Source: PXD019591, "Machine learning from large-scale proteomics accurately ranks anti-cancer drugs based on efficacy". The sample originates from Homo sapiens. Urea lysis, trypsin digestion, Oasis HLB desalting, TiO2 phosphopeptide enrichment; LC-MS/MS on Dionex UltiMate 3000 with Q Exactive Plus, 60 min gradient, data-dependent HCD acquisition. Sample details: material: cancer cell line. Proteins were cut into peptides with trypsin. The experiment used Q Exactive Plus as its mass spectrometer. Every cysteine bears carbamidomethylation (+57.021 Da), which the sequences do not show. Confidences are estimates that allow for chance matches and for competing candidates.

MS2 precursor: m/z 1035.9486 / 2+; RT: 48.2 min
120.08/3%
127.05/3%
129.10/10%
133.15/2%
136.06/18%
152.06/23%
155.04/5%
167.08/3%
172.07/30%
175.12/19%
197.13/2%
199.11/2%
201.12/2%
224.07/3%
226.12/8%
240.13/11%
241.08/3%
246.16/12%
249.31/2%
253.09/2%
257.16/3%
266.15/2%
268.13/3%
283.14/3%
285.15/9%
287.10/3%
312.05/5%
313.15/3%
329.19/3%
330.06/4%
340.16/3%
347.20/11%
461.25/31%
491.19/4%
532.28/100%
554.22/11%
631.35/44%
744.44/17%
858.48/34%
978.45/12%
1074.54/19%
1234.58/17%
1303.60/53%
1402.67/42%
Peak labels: 175.12 y1 | 246.16 y2 | 347.20 y3 | 461.25 y4 | 532.28 y5 | 631.35 y6 | 744.44 y7 | 858.48 y8 | 1074.54 y10 | 1234.58 y11 | 172.07 b2 | 285.15 b3 | 329.19 y3-H2O | 1303.60 y12-H3PO4 | 1402.67 y13-H3PO4 | 155.04 b2-NH3 | 268.13 b3-NH3 | 554.22 b6-NH3 | 257.16 a3 | 287.10 int. DGN
Candidates:
  GNIDGNVS(+79.97)CSENLVANTAR	99%
Modified residues: phosphorylation on S8; Calculated monoisotopic mass: 2069.8837 Da; Error: -0.5 ppm; Explained intensity: 78%; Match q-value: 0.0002; Residues whose order the peaks leave open: G1-N2, D4-S8, S10-E11